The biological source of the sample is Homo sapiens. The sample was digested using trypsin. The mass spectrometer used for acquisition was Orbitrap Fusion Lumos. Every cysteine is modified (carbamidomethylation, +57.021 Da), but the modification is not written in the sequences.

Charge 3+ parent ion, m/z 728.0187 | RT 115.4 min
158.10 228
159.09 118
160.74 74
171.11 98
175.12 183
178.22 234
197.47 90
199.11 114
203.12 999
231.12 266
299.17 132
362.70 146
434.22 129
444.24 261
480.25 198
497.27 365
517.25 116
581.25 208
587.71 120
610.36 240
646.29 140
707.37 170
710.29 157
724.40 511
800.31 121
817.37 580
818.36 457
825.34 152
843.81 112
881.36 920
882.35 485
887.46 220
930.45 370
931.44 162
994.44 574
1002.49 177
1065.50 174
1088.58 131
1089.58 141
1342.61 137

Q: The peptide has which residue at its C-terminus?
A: Arginine, i.e. R.

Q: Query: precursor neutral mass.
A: 2181.034 Da, i.e. (m/z − 1.00728) × 3.

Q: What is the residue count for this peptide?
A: Number of residues: 19.

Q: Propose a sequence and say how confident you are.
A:
* MVPTINAINYALGNEM[Oxidation]VCR (prob. 99%)

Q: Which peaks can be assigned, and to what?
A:
175.12 y(1)
434.22 y(3)
581.25 y(4)
710.29 y(5)
881.36 y(7)
994.44 y(8)
1065.50 y(9)
1342.61 y(11)
231.12 b(2)
646.29 y(5)-CH4SO
817.37 y(7)-CH4SO
930.45 y(8)-CH4SO
203.12 a(2)
299.17 int INA
497.27 int PTINA
610.36 int PTINAI

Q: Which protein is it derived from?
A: RPE-retinal G protein-coupled receptor (RGR, P47804), residues 256 to 274.